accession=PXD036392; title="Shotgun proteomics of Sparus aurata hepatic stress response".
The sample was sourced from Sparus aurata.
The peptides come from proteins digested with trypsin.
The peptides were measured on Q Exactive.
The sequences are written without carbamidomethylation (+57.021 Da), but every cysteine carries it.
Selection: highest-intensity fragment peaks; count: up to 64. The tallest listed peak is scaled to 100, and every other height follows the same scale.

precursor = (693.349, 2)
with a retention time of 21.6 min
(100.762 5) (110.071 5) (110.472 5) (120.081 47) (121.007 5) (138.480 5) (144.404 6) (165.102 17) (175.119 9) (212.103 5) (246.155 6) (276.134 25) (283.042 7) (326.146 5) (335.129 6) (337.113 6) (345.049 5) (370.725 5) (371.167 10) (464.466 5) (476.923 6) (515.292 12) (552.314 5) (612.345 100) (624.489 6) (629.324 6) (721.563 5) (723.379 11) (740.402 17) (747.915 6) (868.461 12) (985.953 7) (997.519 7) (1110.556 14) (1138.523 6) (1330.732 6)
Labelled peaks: 120.081 imm F | 175.119 y1 | 246.155 y2 | 276.134 b2 | 371.167 internal QNQ | 515.292 y5 | 612.345 y6 | 723.379 y7-NH3 | 740.402 y7 | 868.461 y8 | 1110.556 y10
Candidate: FQNQQQPPTAAR
Chance of being right: 0.99
Modified residues: none
Calculated mass: 1384.6848 Da
Explained intensity: 63%
Bond coverage: 7 of 11
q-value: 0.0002
Protein match: mRNA decay activator protein ZFP36 (zgc:162730, A0A671XU42)
Location: 227-238
Observed mass: 1384.683 Da
Residues the ladder does not order: F1-Q2, N3-Q4, P8-A10